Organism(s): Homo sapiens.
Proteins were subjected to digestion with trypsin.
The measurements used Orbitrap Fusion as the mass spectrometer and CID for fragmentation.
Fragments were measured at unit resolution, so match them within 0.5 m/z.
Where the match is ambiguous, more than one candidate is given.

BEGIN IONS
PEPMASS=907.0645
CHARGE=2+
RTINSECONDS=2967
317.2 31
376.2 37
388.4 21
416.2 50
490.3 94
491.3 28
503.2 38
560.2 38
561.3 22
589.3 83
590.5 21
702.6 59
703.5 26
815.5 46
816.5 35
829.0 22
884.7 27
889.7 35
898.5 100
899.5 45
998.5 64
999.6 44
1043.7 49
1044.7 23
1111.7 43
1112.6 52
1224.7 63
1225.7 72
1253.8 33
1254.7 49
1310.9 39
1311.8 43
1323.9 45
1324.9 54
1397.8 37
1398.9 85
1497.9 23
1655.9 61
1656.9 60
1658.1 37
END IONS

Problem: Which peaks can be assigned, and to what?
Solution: 317.2 [b1]; 376.2 [y1]; 388.4 [a2]; 416.2 [b2]; 490.3 [y2]; 491.3 [y2+i]; 503.2 [b3]; 560.2 [b4]; 589.3 [y3]; 590.5 [y3+i]; 702.6 [y4]; 703.5 [y4+i]; 815.5 [y5]; 998.5 [b8]; 999.6 [b8+i]; 1043.7 [y7]; 1044.7 [y7+i]; 1111.7 [b9]; 1224.7 [b10]; 1253.8 [y9]; 1310.9 [y10]; 1323.9 [b11]; 1397.8 [y11]

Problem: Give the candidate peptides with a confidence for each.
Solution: [TMT6plex]-SVSGPIEVLLVNK[TMT6plex] - 99%

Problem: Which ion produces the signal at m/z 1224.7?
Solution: The annotation at m/z 1224.7 is b10, which stands for the first 10 residues (SVSGPIEVLL), charge 1+.

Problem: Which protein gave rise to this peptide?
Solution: Transcription factor E2F4 (E2F4, Q16254), residues 185 to 197.